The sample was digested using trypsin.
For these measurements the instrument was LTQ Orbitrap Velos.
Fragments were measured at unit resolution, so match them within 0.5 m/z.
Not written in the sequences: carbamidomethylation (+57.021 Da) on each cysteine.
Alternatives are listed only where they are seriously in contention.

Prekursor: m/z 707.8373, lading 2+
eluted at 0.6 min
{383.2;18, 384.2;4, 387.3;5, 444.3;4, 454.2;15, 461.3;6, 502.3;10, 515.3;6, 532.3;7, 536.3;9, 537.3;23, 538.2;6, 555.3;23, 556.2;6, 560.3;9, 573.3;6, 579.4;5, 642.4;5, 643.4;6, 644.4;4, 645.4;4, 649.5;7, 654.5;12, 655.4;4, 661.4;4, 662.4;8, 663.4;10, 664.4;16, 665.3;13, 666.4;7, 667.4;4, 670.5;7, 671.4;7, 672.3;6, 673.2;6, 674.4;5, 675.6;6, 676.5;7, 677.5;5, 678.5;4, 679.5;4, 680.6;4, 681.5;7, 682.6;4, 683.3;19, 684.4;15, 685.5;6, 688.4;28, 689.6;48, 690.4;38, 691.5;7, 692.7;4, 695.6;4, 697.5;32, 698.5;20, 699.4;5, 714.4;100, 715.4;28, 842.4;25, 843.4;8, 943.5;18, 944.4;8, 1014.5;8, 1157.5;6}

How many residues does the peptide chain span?
12 amino acid residues.

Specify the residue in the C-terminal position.
R (arginine).

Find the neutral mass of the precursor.
1413.660 Da, obtained as 2 × (m/z − 1.00728).

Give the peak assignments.
387.3 (y3) | 502.3 (y4) | 714.4 (y6) | 842.4 (y7) | 943.5 (y8) | 1014.5 (y9) | 1157.5 (y10) | 579.4 (y10²⁺) | 643.4 (y11²⁺) | 573.3 (b5) | 383.2 (b3-H2O) | 454.2 (b4-H2O) | 555.3 (b5-H2O) | 683.3 (b6-H2O) | 673.2 (a6) | 715.4 (y6+i) | 843.4 (y7+i) | 944.4 (y8+i)

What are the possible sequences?
EQE(+14.02)ATQPDDVIR 90%

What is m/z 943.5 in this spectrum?
The annotation at m/z 943.5 is y8, which stands for the last 8 residues (TQPDDVIR), charge 1+.

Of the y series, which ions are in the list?
y3, y4, y6, y7, y8, y9, y10 and y11.

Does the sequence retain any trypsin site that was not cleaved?
No missed sites.